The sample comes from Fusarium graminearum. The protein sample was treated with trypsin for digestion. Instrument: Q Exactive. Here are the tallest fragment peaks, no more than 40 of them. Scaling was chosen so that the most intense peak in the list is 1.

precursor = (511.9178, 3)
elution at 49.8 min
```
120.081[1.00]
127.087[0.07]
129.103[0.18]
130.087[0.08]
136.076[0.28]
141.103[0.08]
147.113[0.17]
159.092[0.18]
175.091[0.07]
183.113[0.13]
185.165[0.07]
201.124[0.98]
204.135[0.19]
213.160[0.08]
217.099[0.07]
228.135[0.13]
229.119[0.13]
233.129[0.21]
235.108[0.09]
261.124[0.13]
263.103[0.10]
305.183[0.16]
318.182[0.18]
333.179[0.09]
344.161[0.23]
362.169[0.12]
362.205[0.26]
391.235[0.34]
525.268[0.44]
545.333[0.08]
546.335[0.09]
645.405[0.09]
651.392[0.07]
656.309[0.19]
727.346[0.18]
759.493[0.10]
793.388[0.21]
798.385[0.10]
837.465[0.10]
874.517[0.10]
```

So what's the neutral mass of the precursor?
By the relation M = (m/z − 1.00728) × 3, M is 1532.732 Da.

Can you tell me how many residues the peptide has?
Residues: 14.

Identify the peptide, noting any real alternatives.
INPYTFAAMYGTGK, probability 0.99

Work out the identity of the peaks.
147.113 (y1) | 204.135 (y2) | 305.183 (y3) | 362.205 (y4) | 525.268 (y5) | 656.309 (y6) | 727.346 (y7) | 798.385 (y8) | 228.135 (b2) | 129.103 (y1-H2O) | 130.087 (y1-NH3) | 233.129 (int(PY-CO)) | 261.124 (int(PY)) | 344.161 (int(PYT-H2O)) | 362.169 (int(PYT)) | 120.081 (imm. F) | 136.076 (imm. Y)

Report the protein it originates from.
Translocase of outer membrane 40 kDa subunit (FUG_LOCUS421448, A0A2H3HET7, Gibberella zeae), residues 92 to 105.